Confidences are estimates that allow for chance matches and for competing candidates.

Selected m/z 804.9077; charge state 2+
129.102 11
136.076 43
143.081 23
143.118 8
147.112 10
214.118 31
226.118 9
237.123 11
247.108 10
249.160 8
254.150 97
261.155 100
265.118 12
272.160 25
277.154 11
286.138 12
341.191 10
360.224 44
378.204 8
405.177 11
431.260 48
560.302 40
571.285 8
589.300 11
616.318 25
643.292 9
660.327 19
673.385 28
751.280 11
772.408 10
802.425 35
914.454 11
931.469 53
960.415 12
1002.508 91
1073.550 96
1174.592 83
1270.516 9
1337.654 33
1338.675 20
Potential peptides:
- GTIYTAAEEIEAVGGK [high]
Modifications: none; Monoisotopic mass: 1607.8043 Da; Share of listed intensity explained: 86%; Bond coverage: 12 of 15; Protein's organism: Homo sapiens
Fragment matches: 261.155 = y3, 254.150 = b3-18, 1073.550 = y11, 1002.508 = y10, 1174.592 = y12, 931.469 = y9, 431.260 = y5, 360.224 = y4, 136.076 = imm(Y), 560.302 = y6, 802.425 = y8, 1337.654 = y13, 214.118 = internal VGG, 673.385 = y7, 272.160 = b3, 143.081 = internal AA, 660.327 = b7-18, 265.118 = internal YT, 237.123 = internal YT-28, 277.154 = internal IY, 589.300 = b6-18, 129.102 = y1-18, 147.112 = y1, 247.108 = internal YT-18, 249.160 = internal IY-28, 378.204 = internal TIY

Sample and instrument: Taxon: Homo sapiens. For these spectra the fragmentation method was HCD.